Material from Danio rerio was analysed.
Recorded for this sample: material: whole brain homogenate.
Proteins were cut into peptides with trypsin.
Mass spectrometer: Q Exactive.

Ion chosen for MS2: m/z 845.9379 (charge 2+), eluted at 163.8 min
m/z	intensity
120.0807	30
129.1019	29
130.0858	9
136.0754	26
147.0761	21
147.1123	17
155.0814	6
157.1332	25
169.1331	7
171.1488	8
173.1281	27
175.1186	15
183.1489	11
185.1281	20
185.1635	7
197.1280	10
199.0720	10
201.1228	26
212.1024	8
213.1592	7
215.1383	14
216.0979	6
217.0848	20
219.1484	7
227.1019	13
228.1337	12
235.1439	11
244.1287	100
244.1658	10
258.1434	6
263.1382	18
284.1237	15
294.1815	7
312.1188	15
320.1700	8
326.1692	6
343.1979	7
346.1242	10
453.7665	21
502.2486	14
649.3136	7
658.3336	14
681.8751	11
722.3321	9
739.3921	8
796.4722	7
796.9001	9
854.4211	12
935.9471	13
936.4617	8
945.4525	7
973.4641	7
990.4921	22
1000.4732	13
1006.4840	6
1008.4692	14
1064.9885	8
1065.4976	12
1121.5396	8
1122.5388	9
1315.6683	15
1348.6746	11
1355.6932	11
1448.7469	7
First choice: NWHNGLSAQILNVPQ
Confidence in the match: strong, 90%
Theoretical neutral mass: 1689.8587 Da
Precursor mass error: +1.5 ppm
Bonds covered: 6 of 14
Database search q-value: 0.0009
Source protein: LIM domain-binding protein 3a isoform X5 (ldb3a, A0AC58H287)
Residues: 277-291
Protein's organism: Danio rerio
Residues the ladder does not order: N1-L6, S7-Q9, L11-N12
Peak assignments:
mz,ion
147.0761,y1
244.1287,y2
343.1979,y3
722.3321,b6
1008.4692,b9
1121.5396,b10
1348.6746,b12
227.1019,y2-NH3
326.1692,y3-NH3
258.1434,internal GLS
1122.5388,b10+i